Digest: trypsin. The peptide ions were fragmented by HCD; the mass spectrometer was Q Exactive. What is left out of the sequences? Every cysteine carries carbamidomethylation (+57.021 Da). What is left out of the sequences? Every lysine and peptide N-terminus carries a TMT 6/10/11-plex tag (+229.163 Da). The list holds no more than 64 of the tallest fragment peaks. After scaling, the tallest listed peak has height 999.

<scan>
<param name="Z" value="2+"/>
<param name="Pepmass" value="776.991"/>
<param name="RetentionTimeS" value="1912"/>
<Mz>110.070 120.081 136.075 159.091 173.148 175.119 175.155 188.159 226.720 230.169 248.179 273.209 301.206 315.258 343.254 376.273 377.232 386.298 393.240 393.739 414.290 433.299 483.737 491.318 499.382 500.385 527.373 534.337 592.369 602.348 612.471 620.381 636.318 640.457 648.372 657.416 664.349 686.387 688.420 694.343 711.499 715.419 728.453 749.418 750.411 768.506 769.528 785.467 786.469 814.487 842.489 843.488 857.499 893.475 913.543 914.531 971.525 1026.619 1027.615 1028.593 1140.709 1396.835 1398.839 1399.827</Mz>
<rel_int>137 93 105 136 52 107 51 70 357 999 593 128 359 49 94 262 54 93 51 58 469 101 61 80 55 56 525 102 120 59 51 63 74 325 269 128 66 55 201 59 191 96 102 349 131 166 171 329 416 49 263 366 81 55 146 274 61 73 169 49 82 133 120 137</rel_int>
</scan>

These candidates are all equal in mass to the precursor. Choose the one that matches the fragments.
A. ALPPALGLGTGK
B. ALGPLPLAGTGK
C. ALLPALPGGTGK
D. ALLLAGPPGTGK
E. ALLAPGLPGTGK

Answer: D (ALLLAGPPGTGK). b and y ions that find a matching peak: 5 for A, 5 for B, 8 for C, 15 for D and 8 for E.

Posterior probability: 0.99
Annotated peaks:
m/z 376.273: y1
m/z 433.299: y2
m/z 534.337: y3
m/z 688.420: y5
m/z 785.467: y6
m/z 393.240: y6^2
m/z 842.489: y7
m/z 913.543: y8
m/z 1026.619: y9
m/z 301.206: b1
m/z 414.290: b2
m/z 527.373: b3
m/z 640.457: b4
m/z 711.499: b5
m/z 768.506: b6
m/z 273.209: a1
m/z 386.298: a2
m/z 499.382: a3
m/z 612.471: a4
m/z 230.169: whole tag